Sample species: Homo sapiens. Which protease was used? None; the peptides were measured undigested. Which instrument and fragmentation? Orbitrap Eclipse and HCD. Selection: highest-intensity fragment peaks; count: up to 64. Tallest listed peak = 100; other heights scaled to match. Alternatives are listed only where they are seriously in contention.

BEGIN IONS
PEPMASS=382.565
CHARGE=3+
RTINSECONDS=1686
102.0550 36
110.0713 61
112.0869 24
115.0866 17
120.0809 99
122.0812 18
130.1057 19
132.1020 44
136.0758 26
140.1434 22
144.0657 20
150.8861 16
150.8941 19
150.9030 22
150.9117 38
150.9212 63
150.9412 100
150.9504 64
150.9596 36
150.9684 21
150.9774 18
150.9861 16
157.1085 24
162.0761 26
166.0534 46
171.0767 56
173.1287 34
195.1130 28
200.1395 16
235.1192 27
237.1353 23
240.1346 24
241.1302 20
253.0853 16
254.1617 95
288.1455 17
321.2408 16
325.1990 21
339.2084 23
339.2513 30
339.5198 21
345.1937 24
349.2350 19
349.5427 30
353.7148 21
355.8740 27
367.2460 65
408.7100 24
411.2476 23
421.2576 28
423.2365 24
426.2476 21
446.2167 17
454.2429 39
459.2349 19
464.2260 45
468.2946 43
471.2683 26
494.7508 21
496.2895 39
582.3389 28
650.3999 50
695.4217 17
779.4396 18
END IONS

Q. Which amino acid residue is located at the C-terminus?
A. Valine, V.

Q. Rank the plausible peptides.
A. RPLEKTRFV - confident

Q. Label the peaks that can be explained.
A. {"421.2576": "y3", "650.3999": "y5", "779.4396": "y6", "254.1617": "b2", "367.2460": "b3", "496.2895": "b4", "237.1353": "b2-NH3", "349.2350": "b3-H2O", "240.1346": "b4-NH3 2+", "339.2513": "a3", "468.2946": "a4", "102.0550": "imm E", "112.0869": "imm R-NH3", "120.0809": "imm F"}

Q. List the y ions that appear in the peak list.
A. y3, y5 and y6.

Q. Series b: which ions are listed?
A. b2, b3 and b4.